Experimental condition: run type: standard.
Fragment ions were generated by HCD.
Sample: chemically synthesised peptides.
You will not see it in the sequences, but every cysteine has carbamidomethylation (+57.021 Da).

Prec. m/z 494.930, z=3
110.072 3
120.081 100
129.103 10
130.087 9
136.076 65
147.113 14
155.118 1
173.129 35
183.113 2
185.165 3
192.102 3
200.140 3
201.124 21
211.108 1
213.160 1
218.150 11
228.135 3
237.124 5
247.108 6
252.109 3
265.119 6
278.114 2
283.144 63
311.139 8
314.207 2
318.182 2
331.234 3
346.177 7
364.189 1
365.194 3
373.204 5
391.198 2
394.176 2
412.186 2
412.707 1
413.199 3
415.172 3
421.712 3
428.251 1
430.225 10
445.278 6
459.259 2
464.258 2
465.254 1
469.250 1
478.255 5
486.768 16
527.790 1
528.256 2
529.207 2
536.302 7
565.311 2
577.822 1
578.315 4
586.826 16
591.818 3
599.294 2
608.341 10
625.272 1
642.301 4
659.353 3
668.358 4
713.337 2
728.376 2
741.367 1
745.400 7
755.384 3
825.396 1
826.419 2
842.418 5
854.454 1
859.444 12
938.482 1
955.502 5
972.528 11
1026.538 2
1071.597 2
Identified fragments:
y1 +K	147.113
y2 +A	218.150
y3 +L	331.234
y4 +N	445.278
y5 +Y	608.341
y6 +H	745.400
y6^2	373.204
y7 +N	859.444
y7^2	430.225
y8 +I	972.528
y8^2	486.768
y9 +V	1071.597
y9^2	536.302
y10^2 +T	586.826
y11^2 +Y	668.358
b2 +FY	311.139
b3 +T	412.186
y1-18	129.103
y1-17	130.087
y2-18	200.140
y2-17	201.124
y3-17	314.207
y4-17	428.251
y6-17	728.376
y7-17	842.418
y7-17^2	421.712
y8-17	955.502
y8-17^2	478.255
y9-17^2	527.790
y10-18^2	577.822
y10-17^2	578.315
y11-18^2	659.353
b3-18	394.176
a2	283.144
VI-28 internal	185.165
VI internal	213.160
IN internal	228.135
YT-28 internal	237.124
YT-18 internal	247.108
NH internal	252.109
YT internal	265.119
YN internal	278.114
YTV-18 internal	346.177
YTV internal	364.189
INH internal	365.194
YNL internal	391.198
NHY internal	415.172
INHY internal	528.256
imm(H)	110.072
imm(F)	120.081
imm(Y)	136.076
Best hit: FYTVINHYNLAK (99%)
Modifications: none | Formula: C71H103N17O18 | Matched intensity: 86% | Residues whose order the peaks leave open: none